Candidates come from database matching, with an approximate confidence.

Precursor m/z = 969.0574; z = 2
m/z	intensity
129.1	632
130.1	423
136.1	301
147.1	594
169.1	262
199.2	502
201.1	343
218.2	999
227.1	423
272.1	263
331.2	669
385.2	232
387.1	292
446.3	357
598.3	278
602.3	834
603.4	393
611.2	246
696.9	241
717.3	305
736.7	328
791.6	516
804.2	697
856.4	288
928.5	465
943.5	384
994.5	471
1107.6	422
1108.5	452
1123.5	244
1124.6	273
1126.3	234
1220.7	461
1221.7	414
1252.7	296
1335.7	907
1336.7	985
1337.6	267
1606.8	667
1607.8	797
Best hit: LIEPTRGQVLIDGVDIAK
Certainty: firm
Modified residues: none; Molecular formula: C86H149N23O27; Calculated mass: 1936.0993 Da; Matched intensity: 69%; Order not shown by the fragments: P4-V9
Interpreted peaks: 129.1 -> y1-H2O, 147.1 -> y1, 199.2 -> a2, 201.1 -> y2-NH3, 218.2 -> y2, 227.1 -> b2, 331.2 -> y3, 446.3 -> y4, 602.3 -> y6, 603.4 -> y6 isotope, 611.2 -> b11^2, 696.9 -> b13^2, 717.3 -> y7, 791.6 -> y15^2, 804.2 -> b15^2, 856.4 -> y16^2, 943.5 -> y9, 994.5 -> b9, 1107.6 -> b10, 1220.7 -> b11, 1221.7 -> b11 isotope, 1335.7 -> b12, 1606.8 -> b15, 1607.8 -> b15 isotope

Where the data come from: Protein digestion was performed with trypsin. Instrument: Orbitrap Fusion; fragmentation: HCD. Fragment m/z values are accurate only to about 0.5.